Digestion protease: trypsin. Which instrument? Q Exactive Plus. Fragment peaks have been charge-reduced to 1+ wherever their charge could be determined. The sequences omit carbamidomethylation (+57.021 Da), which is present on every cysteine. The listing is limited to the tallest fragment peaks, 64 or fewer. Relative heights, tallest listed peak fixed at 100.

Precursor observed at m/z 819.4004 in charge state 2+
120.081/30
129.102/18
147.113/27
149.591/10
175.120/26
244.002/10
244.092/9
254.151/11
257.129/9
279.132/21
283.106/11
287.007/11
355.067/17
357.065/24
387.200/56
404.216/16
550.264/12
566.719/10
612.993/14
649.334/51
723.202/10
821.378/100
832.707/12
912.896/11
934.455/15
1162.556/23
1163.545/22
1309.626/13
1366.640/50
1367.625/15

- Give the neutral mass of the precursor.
  Subtract 1.00728 from the m/z and multiply the result by 2: 1636.786 Da.

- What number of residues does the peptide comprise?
  The peptide has 15 residues.

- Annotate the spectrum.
  175.120 -> y1; 387.200 -> y3; 550.264 -> y4; 649.334 -> y5; 821.378 -> y7; 934.455 -> y8; 1162.556 -> y10; 1309.626 -> y11; 1366.640 -> y12; 254.151 -> b3-18; 120.081 -> immonium F

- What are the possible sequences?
  * ATVGFNNIGDVYPDR	99%

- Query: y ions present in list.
  y1, y3, y4, y5, y7, y8, y10, y11 and y12.